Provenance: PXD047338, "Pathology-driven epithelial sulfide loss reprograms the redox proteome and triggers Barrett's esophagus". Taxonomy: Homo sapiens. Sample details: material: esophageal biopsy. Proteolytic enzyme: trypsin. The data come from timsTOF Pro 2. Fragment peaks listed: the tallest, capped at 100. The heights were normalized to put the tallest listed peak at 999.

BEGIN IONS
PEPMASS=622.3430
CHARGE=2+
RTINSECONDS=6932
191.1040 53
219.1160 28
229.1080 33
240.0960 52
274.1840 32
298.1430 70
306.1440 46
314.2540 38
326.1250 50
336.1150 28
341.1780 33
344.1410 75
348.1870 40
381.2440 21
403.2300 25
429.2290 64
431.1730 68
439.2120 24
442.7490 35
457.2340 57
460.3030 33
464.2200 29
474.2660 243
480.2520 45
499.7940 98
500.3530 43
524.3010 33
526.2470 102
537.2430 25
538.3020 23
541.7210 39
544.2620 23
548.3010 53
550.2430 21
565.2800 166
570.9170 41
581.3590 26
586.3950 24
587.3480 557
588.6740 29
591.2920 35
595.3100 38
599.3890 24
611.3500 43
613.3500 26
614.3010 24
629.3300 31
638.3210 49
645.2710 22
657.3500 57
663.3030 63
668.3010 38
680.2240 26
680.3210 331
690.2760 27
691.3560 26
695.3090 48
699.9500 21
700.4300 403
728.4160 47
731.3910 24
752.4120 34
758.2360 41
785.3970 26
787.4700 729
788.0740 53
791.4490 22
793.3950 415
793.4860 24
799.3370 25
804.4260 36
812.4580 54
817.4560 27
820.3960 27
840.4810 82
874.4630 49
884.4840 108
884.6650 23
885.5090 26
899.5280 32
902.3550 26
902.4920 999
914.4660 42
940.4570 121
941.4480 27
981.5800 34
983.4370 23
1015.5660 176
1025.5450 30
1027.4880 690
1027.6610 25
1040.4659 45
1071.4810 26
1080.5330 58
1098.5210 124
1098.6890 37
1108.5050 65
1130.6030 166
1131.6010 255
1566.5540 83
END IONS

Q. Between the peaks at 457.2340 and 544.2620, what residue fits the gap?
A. Between the peaks lies a gap of 87.0280, matching serine (S), for which the residue mass is 87.0320.

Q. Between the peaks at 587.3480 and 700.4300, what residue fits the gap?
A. Gap 113.0820: leucine or isoleucine (L/I), residue mass 113.0841.

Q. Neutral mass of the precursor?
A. 1242.671 Da, i.e. (m/z − 1.00728) × 2.

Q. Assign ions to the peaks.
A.
274.1840,y2
403.2300,y3
474.2660,y4
587.3480,y5
700.4300,y6
787.4700,y7
902.4920,y8
1015.5660,y9
1130.6030,y10
457.2340,b4
544.2620,b5
657.3500,b6
884.4840,y8-H2O
442.7490,y8-H2O^2+
439.2120,b4-H2O
526.2470,b5-H2O
752.4120,b7-H2O
613.3500,parent-H2O^2+
431.1730,int. DLDS

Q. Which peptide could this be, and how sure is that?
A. LDLDSIIAEVR
How sure: firm

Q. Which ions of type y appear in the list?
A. y2, y3, y4, y5, y6, y7, y8, y9 and y10.

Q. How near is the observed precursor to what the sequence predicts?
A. Taking 622.3483 as the calculated m/z, the error equals -8.5 ppm.